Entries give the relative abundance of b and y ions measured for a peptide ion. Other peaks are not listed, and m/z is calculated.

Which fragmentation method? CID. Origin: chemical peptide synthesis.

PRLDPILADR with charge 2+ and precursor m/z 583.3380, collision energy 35
175.1190 60 y1
254.1611 50 b2
290.1459 10 y2
474.2671 30 y4
482.2722 959 b4
496.2822 20 b9++
534.8116 30 y9++
684.4039 999 y6
692.4090 60 b6
799.4308 30 y7
805.4930 30 b7
876.5302 30 b8
912.5149 50 y8
991.5571 290 b9

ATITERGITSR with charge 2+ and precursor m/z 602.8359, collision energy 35
173.0921 15 b2
175.1190 118 y1
262.1510 88 y2
286.1761 15 b3
336.6874 103 b6++
345.2063 999 y6++
363.1987 220 y3
387.2238 73 b4
409.7276 44 y7++
421.7402 29 b8++
460.2514 73 y8++
472.2640 44 b9++
476.2827 103 y4
515.7800 118 b10++
516.2664 191 b5
533.3042 852 y5
567.3173 176 y10++
672.3675 500 b6
689.4053 59 y6
729.3890 59 b7
818.4479 15 y7
842.4730 309 b8
919.4955 29 y8
943.5208 147 b9
1030.5527 279 b10
1032.5796 15 y9

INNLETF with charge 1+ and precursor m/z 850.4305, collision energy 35
342.1772 210 b3
396.1765 30 y3
455.2613 320 b4
509.2606 30 y4
584.3038 999 b5
623.3035 140 y5
685.3515 649 b6
737.3464 70 y6

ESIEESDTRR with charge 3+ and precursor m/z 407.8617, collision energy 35
217.0819 70 b2
274.1510 40 y4++
317.6670 480 y5++
330.1660 50 b3
382.1883 939 y6++
446.7096 999 y7++
503.2516 70 y8++

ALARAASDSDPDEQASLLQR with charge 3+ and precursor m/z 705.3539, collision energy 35
303.1775 180 y2
408.2403 40 y7++
412.2667 20 b4
416.2616 440 y3
472.7616 50 y8++
479.7331 90 b10++
528.2595 30 b11++
529.3456 260 y4
530.2751 70 y9++
554.3409 120 b6
578.8015 839 y10++
585.7729 40 b12++
616.3777 689 y5
636.3149 70 y11++
641.3729 100 b7
650.2942 320 b13++
679.8309 60 y12++
687.4148 699 y6
714.3235 140 b14++
737.3444 20 y13++
749.8420 999 b15++
756.3999 100 b8
780.8605 60 y14++
793.3581 240 b16++
815.4734 210 y7
816.3790 80 y15++
843.4319 60 b9
849.9001 420 b17++
851.8976 60 y16++
906.4421 490 b18++
944.5160 30 y8
958.4589 679 b10
965.4667 10 y18++
970.4714 350 b19++
1055.5116 20 b11
1059.5430 30 y9
1156.5957 40 y10
1170.5386 50 b12
1299.5812 50 b13

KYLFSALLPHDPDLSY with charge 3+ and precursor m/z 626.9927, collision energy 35
182.0812 30 y1
269.1132 60 y2
468.7813 30 b8++
472.2114 10 y8++
643.3506 10 b11++
749.3904 40 b13++
805.9325 500 b14++
823.4713 30 b7
849.4485 999 b15++
936.5553 20 b8
943.4156 50 y8

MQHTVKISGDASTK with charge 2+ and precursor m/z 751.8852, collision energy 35
248.1605 105 y2
260.1064 105 b2
335.1925 210 y3
397.1653 263 b3
406.2296 736 y4
463.2498 105 b8++
498.2129 263 b4
549.2740 105 b10++
578.2780 421 y6
584.7926 105 b11++
597.2814 368 b5
622.3357 894 y12++
628.3086 158 b12++
665.3101 999 y7
678.8325 473 b13++
686.3650 526 y13++
725.3763 421 b6
778.3941 841 y8
838.4604 368 b7
906.4891 946 y9
925.4924 210 b8
982.5139 158 b9
1005.5575 579 y10
1097.5408 789 b10
1106.6052 579 y11
1168.5779 105 b11
1243.6641 315 y12
1255.6100 158 b12
1356.6576 105 b13

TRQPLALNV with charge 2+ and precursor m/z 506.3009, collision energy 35
232.1292 439 y2
258.1561 73 b2
345.2133 329 y3
386.2146 183 b3
390.7400 158 b7++
416.2504 256 y4
447.7614 999 b8++
483.2674 61 b4
596.3515 378 b5
626.3872 171 y6
667.3886 573 b6
754.4457 122 y7
780.4727 865 b7
894.5156 73 b8

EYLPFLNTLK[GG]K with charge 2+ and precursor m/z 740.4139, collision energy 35
293.1132 150 b2
389.2507 50 y2
406.1973 80 b3
502.3347 30 y3
537.8190 999 y8++
594.3610 450 y9++
603.3824 60 y4
650.3184 20 b5
675.8926 20 y10++
717.4254 180 y5
763.4025 40 b6
830.5094 100 y6
977.5778 50 y7
978.4931 20 b8
1074.6306 889 y8
1091.5771 10 b9
1187.7147 30 y9
1333.7151 40 b10

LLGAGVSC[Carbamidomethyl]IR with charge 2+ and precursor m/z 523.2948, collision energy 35
175.1190 20 y1
227.1754 190 b2
284.1969 90 b3
288.2030 20 y2
355.2340 150 b4
410.2107 130 y8++
412.2554 60 b5
448.2337 80 y3
466.7527 90 y9++
511.3239 280 b6
535.2657 569 y4
598.3559 30 b7
634.3341 130 y5
691.3556 490 y6
758.3865 20 b8
762.3927 80 y7
819.4141 999 y8
871.4706 40 b9
932.4982 20 y9